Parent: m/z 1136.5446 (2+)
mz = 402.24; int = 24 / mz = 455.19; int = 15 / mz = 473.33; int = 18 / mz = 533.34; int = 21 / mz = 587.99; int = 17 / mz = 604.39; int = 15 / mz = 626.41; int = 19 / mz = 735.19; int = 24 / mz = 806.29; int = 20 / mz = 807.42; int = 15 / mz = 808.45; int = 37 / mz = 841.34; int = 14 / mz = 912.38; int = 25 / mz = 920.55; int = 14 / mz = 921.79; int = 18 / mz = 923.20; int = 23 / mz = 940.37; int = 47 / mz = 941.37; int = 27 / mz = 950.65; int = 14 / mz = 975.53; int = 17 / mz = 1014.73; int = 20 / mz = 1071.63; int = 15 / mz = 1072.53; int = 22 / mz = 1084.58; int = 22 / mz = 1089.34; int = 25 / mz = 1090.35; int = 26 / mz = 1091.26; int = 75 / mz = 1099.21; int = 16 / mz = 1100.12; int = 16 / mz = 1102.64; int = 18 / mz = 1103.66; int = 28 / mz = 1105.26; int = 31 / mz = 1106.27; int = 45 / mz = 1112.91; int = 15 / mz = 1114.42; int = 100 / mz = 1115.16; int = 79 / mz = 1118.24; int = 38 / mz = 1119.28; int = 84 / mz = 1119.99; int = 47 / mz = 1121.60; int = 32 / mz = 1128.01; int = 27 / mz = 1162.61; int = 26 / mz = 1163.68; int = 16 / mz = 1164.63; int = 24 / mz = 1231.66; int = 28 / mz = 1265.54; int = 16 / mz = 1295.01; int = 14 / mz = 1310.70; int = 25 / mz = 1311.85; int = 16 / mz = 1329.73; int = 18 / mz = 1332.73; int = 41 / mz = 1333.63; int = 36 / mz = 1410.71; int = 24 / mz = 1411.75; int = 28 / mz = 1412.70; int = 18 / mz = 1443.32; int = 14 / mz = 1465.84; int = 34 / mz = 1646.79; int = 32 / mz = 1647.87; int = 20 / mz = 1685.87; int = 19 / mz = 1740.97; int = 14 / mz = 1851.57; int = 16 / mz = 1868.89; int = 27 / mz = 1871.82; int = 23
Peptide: NIQQSMSETFAC(+57.02)VQPLQLR with a sodium ion in place of a proton (+21.982 Da) (unlocalised) (30%)
Measured neutral mass: 2271.075 Da
Peak assignments: b8 = 940.37; y11 = 1332.73; y11 13C = 1333.63; b14 = 1646.79; y10 = 1231.66; b8 13C = 941.37; a8 = 912.38; b8-NH3 = 923.20; y9 = 1084.58; b14 13C = 1647.87; y5 = 626.41

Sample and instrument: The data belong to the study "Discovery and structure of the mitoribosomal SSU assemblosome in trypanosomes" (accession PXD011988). Species: Trypanosoma brucei brucei TREU927. The sample: strain: TREU927; material: affinity-purified mitoribosomal small subunit assembly intermediate. Peptides were produced with trypsin as the protease. Mass spectrometer: LTQ Orbitrap Elite. Fragment m/z values are accurate only to about 0.5.